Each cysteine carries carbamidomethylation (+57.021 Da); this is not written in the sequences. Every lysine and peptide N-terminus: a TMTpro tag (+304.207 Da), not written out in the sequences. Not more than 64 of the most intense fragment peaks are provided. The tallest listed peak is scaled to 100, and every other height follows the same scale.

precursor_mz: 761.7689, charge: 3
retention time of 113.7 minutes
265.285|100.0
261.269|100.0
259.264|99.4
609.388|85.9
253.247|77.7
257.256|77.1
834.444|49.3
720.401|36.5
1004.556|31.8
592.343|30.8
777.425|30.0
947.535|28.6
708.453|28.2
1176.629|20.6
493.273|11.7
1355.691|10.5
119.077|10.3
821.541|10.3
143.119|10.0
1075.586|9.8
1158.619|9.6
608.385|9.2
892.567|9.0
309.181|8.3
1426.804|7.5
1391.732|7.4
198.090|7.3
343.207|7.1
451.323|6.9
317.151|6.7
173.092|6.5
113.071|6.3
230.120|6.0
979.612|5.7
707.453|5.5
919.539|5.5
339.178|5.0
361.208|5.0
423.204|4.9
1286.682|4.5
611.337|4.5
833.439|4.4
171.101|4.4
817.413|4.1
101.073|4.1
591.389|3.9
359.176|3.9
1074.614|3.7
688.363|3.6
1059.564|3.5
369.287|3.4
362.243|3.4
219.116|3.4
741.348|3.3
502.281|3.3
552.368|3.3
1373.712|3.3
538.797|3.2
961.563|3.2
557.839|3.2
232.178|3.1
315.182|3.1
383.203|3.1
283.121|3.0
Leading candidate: GMVQGGLGATQSALVGTK - 99%
Chemical formula: C86[13C]14H173N23[15N]4O30S; Calculated monoisotopic mass: 2282.2913 Da; Matched intensity: 42%; Bonds covered: 17 of 17; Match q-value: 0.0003; Order not shown by the fragments: none
Fragment annotation: y3 at 609.388; b6 at 834.444; b4 at 720.401; b8 at 1004.556; b3 at 592.343; b5 at 777.425; b7 at 947.535; y4 at 708.453; b10 at 1176.629; b2 at 493.273; y5 at 821.541; b9 at 1075.586; b10-H2O at 1158.619; y6 at 892.567; b12 at 1391.732; y1 at 451.323; AT internal at 173.092; y7 at 979.612; a7 at 919.539; b11-H2O at 1286.682; b6-NH3 at 817.413; y3-H2O at 591.389; MVQ internal at 359.176; b1 at 362.243; y2 at 552.368; b12-H2O at 1373.712

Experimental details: The sample derives from Cricetulus griseus. The peptides result from digestion with trypsin. Run on timsTOF Pro.